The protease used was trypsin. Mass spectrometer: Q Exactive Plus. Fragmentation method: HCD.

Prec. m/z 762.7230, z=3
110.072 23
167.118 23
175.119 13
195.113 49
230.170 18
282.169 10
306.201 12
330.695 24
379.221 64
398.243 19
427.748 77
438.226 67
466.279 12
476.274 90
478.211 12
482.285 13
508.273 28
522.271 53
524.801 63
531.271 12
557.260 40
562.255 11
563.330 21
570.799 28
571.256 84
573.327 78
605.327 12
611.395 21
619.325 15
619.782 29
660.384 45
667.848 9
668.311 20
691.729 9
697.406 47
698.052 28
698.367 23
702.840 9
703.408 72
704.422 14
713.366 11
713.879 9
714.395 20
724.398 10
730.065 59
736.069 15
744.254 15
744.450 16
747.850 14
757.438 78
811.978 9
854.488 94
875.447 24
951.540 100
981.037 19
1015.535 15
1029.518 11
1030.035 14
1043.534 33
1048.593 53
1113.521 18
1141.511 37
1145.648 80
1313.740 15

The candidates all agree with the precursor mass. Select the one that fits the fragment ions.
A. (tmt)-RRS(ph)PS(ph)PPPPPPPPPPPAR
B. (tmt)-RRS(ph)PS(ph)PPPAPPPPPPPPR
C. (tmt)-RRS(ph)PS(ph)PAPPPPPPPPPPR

Answer: C ((tmt)-RRS(ph)PS(ph)PAPPPPPPPPPPR). Ion types: b and y; matched: 2 for A, 14 for B and 21 for C.

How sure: almost certain
Marked peaks:
- y1, 175.119
- y4, 466.279
- y5, 563.330
- y5^2, 282.169
- y6, 660.384
- y6^2, 330.695
- y7, 757.438
- y7^2, 379.221
- y8, 854.488
- y8^2, 427.748
- y9, 951.540
- y9^2, 476.274
- y10, 1048.593
- y10^2, 524.801
- y11, 1145.648
- y11^2, 573.327
- y13, 1313.740
- b7, 1141.511
- b7^2, 571.256
- b8^2, 619.782
- b9^2, 668.311
- b3-H3PO4, 611.395
- b3-H3PO4^2, 306.201
- b5-H3PO4, 875.447
- b5-H3PO4^2, 438.226
- b5-H2O^2, 478.211
- b7-H3PO4, 1043.534
- b7-H3PO4^2, 522.271
- b7-H2O^2, 562.255
- b8-H3PO4^2, 570.799
- b9-H3PO4^2, 619.325
- b10-H3PO4^2, 667.848
- a7, 1113.521
- p-H3PO4^3, 730.065
- internal PP-CO, 167.118
- internal PP, 195.113
- whole tag, 230.170